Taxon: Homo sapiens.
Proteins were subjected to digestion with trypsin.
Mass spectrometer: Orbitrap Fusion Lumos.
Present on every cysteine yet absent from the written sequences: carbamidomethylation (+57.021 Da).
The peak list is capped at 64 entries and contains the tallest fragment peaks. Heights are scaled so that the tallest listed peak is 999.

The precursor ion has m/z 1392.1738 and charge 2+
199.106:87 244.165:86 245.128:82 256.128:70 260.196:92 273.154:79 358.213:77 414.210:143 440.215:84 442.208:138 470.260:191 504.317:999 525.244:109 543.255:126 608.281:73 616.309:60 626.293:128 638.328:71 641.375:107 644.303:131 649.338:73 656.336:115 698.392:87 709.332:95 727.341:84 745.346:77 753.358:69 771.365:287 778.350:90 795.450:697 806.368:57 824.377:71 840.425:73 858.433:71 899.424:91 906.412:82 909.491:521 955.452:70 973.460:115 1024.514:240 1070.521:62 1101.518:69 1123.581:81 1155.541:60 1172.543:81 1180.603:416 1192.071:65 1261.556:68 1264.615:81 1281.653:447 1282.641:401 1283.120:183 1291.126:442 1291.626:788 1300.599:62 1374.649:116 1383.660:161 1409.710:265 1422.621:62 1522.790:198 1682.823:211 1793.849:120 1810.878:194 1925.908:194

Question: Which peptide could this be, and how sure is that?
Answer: TTPTGWTLDQCIQTGVDNPGHPFIK
Chance of being right: 0.99
Close rivals: none

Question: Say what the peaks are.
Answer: y2 at 260.20 | y4 at 504.32 | y5 at 641.38 | y6 at 698.39 | y7 at 795.45 | y8 at 909.49 | y9 at 1024.51 | y10 at 1123.58 | y11 at 1180.60 | y12 at 1281.65 | y13 at 1409.71 | y14 at 1522.79 | y15 at 1682.82 | y16 at 1810.88 | y17 at 1925.91 | y19 2+ at 1070.52 | y21 2+ at 1192.07 | y23 2+ at 1291.13 | b6 at 644.30 | b7 at 745.35 | b8 at 858.43 | b9 at 973.46 | b10 at 1101.52 | b11 at 1261.56 | b12 at 1374.65 | y12-NH3 at 1264.62 | y16-NH3 at 1793.85 | b5-H2O at 440.22 | b6-H2O at 626.29 | b7-H2O at 727.34 | b8-H2O at 840.43 | b9-H2O at 955.45 | a6 at 616.31 | precursor-NH3 2+ at 1383.66 | int. TP at 199.11 | int. PF at 245.13 | int. PTG at 256.13 | int. PFI at 358.21 | int. PTGW at 442.21 | int. PTGWT at 543.26 | int. PTGWTL at 656.34 | y23 2+ isotope at 1291.63